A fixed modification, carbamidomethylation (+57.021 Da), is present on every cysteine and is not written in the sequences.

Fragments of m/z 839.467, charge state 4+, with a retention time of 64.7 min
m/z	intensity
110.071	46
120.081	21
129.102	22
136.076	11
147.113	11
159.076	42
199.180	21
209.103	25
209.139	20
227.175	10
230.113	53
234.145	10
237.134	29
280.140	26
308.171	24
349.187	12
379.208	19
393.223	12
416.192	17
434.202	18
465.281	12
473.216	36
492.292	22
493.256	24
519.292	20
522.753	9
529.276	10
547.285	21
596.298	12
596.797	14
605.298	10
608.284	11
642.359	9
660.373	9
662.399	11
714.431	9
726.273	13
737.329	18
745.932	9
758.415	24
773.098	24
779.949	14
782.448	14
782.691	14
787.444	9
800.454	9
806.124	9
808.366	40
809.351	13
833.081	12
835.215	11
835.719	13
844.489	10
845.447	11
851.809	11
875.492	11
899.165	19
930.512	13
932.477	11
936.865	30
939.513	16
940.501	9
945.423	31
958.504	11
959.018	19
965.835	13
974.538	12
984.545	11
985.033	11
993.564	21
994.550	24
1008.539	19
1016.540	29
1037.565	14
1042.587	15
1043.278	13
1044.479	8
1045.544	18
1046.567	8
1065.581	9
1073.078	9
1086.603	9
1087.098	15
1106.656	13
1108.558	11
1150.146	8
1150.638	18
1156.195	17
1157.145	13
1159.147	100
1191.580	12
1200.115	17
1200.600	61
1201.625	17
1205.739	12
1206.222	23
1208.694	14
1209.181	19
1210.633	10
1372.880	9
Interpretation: TGAFGILAAHVPTLQVLRPGLVVVHAEDGTTSK
Match probability: 99%
PTMs: none; Chemical formula: C151H248N42O44; Bond coverage: 19 of 32; From protein: ATP synthase F(1) complex subunit delta, mitochondrial (ATP5F1D, P30049); Observed mass: 3353.839 Da
Matched peaks: 110.071 (imm(H)), 120.081 (imm(F)), 129.102 (y1-H2O), 147.113 (y1), 159.076 (b2), 199.180 (IL-CO internal), 209.103 (AH internal), 209.139 (HV-CO internal), 227.175 (IL internal), 230.113 (b3), 234.145 (y2), 237.134 (HV internal), 280.140 (AAH internal), 308.171 (AHV internal), 379.208 (AAHV internal), 393.223 (LAAH internal), 416.192 (b5-H2O), 434.202 (b5), 473.216 (y9 2+), 493.256 (y5), 519.292 (a6), 522.753 (y10 2+), 529.276 (b6-H2O), 547.285 (b6), 608.284 (y6), 642.359 (b7-H2O), 660.373 (b7), 737.329 (y7), 773.098 (y22 3+), 779.949 (b16-H2O 2+), 806.124 (y23 3+), 808.366 (y8), 835.215 (parent-NH3 4+), 851.809 (y24 3+), 875.492 (y25 3+), 899.165 (y26 3+), 930.512 (y18-H2O 2+), 936.865 (y27 3+), 939.513 (b10), 945.423 (y9), 974.538 (y28 3+), 993.564 (y29 3+), 994.550 (y19-H2O 2+), 1042.587 (y30 3+), 1044.479 (y10), 1106.656 (b22 2+), 1150.146 (y22-H2O 2+), 1150.638 (y22-NH3 2+), 1156.195 (b23 2+), 1159.147 (y22 2+), 1205.739 (b24 2+), 1208.694 (y23 2+)

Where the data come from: The sample originates from Homo sapiens. Fragmentation was carried out by HCD.